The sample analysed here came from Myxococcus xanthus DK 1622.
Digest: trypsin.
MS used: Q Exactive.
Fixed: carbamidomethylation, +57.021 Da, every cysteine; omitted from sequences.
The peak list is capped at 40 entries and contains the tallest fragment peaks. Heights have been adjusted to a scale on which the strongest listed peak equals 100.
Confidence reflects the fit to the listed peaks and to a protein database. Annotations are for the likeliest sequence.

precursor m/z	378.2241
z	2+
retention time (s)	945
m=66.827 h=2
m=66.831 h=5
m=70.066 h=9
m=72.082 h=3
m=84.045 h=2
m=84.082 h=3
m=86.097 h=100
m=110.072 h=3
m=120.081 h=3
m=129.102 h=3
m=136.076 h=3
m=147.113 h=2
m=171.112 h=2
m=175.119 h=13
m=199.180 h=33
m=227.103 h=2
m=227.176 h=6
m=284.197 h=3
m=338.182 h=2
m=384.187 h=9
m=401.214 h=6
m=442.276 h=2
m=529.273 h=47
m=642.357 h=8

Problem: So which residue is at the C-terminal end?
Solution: It is arginine (R).

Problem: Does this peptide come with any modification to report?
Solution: The answer is no.

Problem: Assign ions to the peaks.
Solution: y1 (175.119); y3 (401.214); y5 (529.273); y6 (642.357); b2 (227.176); b3 (284.197); y3-17 (384.187); a2 (199.180); int(LG) (171.112); int(PE) (227.103); immonium P (70.066); immonium E-18 (84.045); immonium L/I (86.097)

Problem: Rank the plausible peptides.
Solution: LLGAPER, confident, 99%

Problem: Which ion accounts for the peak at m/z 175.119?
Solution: Identity of m/z 175.119: y1 - the last residue (R), charge 1+.